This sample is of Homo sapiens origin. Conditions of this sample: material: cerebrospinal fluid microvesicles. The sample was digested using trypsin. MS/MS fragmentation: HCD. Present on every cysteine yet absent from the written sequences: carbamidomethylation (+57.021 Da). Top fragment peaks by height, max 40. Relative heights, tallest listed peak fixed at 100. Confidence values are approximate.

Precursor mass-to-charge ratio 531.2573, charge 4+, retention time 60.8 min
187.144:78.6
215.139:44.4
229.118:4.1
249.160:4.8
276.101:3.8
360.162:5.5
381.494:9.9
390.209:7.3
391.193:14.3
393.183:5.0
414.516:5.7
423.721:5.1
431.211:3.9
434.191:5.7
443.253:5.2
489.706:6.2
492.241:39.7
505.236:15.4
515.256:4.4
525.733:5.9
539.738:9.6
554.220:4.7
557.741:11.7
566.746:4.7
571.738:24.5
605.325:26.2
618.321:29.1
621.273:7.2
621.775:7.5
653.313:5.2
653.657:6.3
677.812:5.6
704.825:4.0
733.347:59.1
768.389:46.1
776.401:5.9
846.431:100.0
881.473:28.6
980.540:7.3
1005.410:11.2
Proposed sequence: M(ox)QASHGETFHVLYLTTDR, probability 99%
Modified residues: oxidation on M1
Precursor mass error: +2.4 ppm
Intensity explained: 37%
Protein: Semaphorin-7A (SEMA7A, O75326)
Location: 416-433
Species: Homo sapiens
Stretches of unproven order: M1-Q2, A3-H5, G6-F9, T16-R18
Identified fragments: {"y3 +TDR": 391.19, "y4 +T": 492.24, "y5 +L": 605.33, "y6 +Y": 768.39, "y7 +L": 881.47, "y8 +V": 980.54, "y13^2": 776.40, "b2 +M(ox)Q": 276.10, "b9": 1005.41, "b10^2 +H": 571.74, "b10^3": 381.49, "b11^2 +V": 621.27, "b11^3": 414.52, "b12^2 +L": 677.81, "parent-CH4SO^4": 515.26, "internal LTTD": 431.21, "b11^2 iso1": 621.78}